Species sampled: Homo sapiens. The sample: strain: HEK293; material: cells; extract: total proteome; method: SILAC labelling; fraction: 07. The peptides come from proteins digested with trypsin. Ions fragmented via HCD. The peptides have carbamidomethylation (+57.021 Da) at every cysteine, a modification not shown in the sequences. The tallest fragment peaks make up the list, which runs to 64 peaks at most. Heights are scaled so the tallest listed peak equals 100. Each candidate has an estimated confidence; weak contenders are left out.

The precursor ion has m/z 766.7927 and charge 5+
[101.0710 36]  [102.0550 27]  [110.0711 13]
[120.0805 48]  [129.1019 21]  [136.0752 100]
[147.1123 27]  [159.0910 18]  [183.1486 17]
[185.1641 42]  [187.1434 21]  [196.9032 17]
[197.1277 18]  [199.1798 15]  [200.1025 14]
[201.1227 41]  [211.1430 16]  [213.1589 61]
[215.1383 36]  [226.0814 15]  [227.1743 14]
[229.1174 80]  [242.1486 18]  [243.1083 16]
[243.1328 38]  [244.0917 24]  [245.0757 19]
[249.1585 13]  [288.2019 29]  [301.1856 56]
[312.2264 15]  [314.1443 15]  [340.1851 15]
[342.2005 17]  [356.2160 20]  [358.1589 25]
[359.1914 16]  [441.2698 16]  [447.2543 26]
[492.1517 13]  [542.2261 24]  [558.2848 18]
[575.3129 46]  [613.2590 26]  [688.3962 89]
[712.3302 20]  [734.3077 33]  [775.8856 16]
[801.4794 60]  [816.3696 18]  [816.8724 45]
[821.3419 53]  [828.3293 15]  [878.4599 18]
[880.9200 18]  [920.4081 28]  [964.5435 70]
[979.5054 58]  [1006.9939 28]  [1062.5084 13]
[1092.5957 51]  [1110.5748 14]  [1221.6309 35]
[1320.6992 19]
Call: IDEPLEGSEDRIITITGTQDQIQNAQYLLQNSVK - 0.90
Mods: none | Elemental formula: C164H269N45O60 | Share of listed intensity explained: 40% | Bond coverage: 9 of 33 | From protein: Heterogeneous nuclear ribonucleoprotein K (HNRNPK, P61978) | Residues: 423-456 | Observed mass: 3828.927 Da
Matched peaks:
[101.0710 36][imm(Q)]  [102.0550 27][imm(E)]  [110.0711 13][?]
[120.0805 48][?]  [129.1019 21][y1-18]  [136.0752 100][imm(Y)]
[147.1123 27][y1]  [159.0910 18][?]  [183.1486 17][?]
[185.1641 42][?]  [187.1434 21][?]  [196.9032 17][?]
[197.1277 18][?]  [199.1798 15][?]  [200.1025 14][?]
[201.1227 41][a2]  [211.1430 16][?]  [213.1589 61][?]
[215.1383 36][?]  [226.0814 15][?]  [227.1743 14][?]
[229.1174 80][b2]  [242.1486 18][?]  [243.1083 16][?]
[243.1328 38][?]  [244.0917 24][?]  [245.0757 19][?]
[249.1585 13][?]  [288.2019 29][?]  [301.1856 56][?]
[312.2264 15][?]  [314.1443 15][internal-QNA]  [340.1851 15][internal-EPL]
[342.2005 17][?]  [356.2160 20][?]  [358.1589 25][b3]
[359.1914 16][?]  [441.2698 16][?]  [447.2543 26][y4]
[492.1517 13][?]  [542.2261 24][?]  [558.2848 18][y5-17]
[575.3129 46][y5]  [613.2590 26][?]  [688.3962 89][y6]
[712.3302 20][?]  [734.3077 33][?]  [775.8856 16][b14-18^2]
[801.4794 60][y7]  [816.3696 18][?]  [816.8724 45][?]
[821.3419 53][?]  [828.3293 15][?]  [878.4599 18][?]
[880.9200 18][?]  [920.4081 28][?]  [964.5435 70][y8]
[979.5054 58][?]  [1006.9939 28][?]  [1062.5084 13][?]
[1092.5957 51][y9]  [1110.5748 14][?]  [1221.6309 35][?]
[1320.6992 19][?]